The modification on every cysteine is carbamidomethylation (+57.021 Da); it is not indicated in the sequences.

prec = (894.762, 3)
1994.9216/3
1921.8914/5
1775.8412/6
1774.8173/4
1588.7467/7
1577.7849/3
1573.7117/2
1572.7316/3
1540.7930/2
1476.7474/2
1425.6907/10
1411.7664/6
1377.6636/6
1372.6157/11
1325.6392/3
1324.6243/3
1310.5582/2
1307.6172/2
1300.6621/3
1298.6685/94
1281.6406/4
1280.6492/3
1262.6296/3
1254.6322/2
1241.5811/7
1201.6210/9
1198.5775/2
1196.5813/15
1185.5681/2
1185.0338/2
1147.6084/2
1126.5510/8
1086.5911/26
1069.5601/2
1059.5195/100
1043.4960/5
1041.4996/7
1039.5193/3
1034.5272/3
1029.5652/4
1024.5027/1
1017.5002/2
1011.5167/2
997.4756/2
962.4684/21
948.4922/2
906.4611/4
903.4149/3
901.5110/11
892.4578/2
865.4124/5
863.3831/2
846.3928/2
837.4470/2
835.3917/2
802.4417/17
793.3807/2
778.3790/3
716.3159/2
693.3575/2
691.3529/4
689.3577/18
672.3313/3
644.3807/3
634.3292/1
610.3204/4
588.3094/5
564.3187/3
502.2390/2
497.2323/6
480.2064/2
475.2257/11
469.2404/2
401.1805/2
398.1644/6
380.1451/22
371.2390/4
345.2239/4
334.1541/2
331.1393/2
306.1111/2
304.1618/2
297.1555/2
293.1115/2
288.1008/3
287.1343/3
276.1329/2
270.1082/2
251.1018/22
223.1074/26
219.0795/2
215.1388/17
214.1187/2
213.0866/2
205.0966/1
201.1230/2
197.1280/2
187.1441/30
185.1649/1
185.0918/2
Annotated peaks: 634.3292 y6; 691.3529 y7; 778.3790 y8; 865.4124 y9; 962.4684 y10; 1059.5195 y11; 1196.5813 y12; 1324.6243 y13; 1425.6907 y14; 1588.7467 y15; 1774.8173 y16; 1921.8914 y17; 1185.0338 y22²⁺; 215.1388 b2; 1041.4996 y11-H2O; 1307.6172 y13-NH3; 197.1280 b2-H2O; 672.3313 b7-H2O; 187.1441 a2; 276.1329 int GFA; 497.2323 int PSSGPA; 1325.6392 y13 13C
What it could be: {"TLVGDGFAFWYTQHPPSSGPAFGSR": "99%"}
Explained intensity: 36%
Bond coverage: 14 of 24
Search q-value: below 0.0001
Source protein: Vesicular integral-membrane protein vip36 (Mannose-binding lectin 2)-related (G4M103)

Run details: Species: Schistosoma mansoni. Sample conditions: material: male posterior third (back end); time: adult, 45 days after mouse infection; sex: male. The proteins were cleaved with trypsin.